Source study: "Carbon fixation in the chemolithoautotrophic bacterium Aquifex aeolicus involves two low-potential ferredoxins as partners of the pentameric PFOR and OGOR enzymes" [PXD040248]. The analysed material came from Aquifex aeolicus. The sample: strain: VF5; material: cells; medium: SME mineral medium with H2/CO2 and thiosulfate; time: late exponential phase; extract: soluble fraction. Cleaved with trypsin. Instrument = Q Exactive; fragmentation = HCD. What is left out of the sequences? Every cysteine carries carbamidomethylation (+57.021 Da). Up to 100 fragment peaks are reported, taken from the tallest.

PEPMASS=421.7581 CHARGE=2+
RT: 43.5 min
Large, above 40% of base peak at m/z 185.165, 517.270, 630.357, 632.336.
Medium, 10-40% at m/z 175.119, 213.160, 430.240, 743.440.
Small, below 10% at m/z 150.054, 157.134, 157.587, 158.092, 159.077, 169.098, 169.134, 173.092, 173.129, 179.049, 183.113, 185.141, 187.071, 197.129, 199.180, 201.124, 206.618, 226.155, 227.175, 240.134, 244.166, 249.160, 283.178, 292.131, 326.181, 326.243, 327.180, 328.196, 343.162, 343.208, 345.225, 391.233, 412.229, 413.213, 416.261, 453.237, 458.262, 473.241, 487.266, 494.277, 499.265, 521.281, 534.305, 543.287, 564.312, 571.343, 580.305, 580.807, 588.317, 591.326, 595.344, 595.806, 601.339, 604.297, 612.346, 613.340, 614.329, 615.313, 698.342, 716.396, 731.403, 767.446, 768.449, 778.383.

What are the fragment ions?
175.119: y1 | 343.208: y3 | 430.240: y4 | 517.270: y5 | 630.357: y6 | 743.440: y7 | 213.160: b2 | 326.243: b3 | 158.092: y1-NH3 | 326.181: y3-NH3 | 412.229: y4-H2O | 413.213: y4-NH3 | 206.618: y4-H2O(2+) | 499.265: y5-H2O | 612.346: y6-H2O | 185.165: a2 | 169.098: int(PA) | 173.129: int(IS-CO) | 183.113: int(IS-H2O) | 199.180: int(LI-CO) | 201.124: int(IS) | 227.175: int(LI) | 343.162: int(SSPA)

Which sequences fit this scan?
VLISSPAR
How sure: near certain, 99%
Also possible: none in contention